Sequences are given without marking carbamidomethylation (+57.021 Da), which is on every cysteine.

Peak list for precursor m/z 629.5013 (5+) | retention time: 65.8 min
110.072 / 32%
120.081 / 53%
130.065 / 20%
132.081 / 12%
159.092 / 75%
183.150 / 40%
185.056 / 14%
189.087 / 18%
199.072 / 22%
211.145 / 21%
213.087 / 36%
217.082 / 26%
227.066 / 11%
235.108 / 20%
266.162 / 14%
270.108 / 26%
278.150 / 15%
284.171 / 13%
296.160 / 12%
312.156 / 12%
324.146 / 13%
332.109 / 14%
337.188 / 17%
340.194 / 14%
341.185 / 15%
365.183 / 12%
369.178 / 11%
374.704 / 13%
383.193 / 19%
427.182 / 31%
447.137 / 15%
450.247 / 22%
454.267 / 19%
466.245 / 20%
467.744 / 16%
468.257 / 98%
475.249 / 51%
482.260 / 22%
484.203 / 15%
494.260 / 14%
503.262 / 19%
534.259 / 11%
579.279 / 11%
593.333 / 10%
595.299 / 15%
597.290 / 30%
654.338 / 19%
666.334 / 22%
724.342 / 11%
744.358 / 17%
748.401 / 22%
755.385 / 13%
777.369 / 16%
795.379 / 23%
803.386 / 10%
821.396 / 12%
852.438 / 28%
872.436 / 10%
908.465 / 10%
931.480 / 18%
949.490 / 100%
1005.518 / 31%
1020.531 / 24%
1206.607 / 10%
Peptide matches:
1. LGPDVDFSEDDPLEATVHWAPPTWPSHK, 90%
Elemental formula: C144H203N35O45
Calculated mass: 3142.4672 Da
Mass error: +0.9 ppm
Share of listed intensity explained: 75%
Species: Homo sapiens
Measured neutral mass: 3142.470 Da
Order not shown by the fragments: L1-D4, S8-L13, E14-H18, P25-S26, H27-K28
Interpreted peaks: [(949.49, "y8"), (468.26, "y4"), (159.09, "immonium W"), (120.08, "immonium F"), (475.25, "y8 2+"), (183.15, "internal PL-CO"), (213.09, "internal PD"), (110.07, "immonium H"), (427.18, "internal PDVD"), (597.29, "b6"), (852.44, "y7"), (270.11, "internal GPD"), (217.08, "internal SE"), (1020.53, "y9"), (450.25, "y4-H2O"), (482.26, "b5"), (199.07, "internal SE-H2O"), (211.15, "internal PL"), (235.11, "internal FS"), (466.25, "y8-H2O 2+"), (454.27, "a5"), (383.19, "b4"), (654.34, "y5"), (931.48, "y8-H2O"), (189.09, "internal SE-CO"), (744.36, "b7"), (595.30, "y10-NH3 2+"), (447.14, "internal SEDD"), (278.15, "internal PPT-H2O"), (332.11, "internal SED"), (266.16, "y2-H2O"), (755.39, "y6"), (284.17, "y2"), (324.15, "internal HW"), (296.16, "internal PPT"), (312.16, "internal PDV"), (365.18, "b4-H2O"), (369.18, "internal GPDV"), (579.28, "b6-H2O"), (872.44, "y15 2+"), (1206.61, "y10")]

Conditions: Organism: Homo sapiens. The digestion used trypsin. Dissociation method: HCD.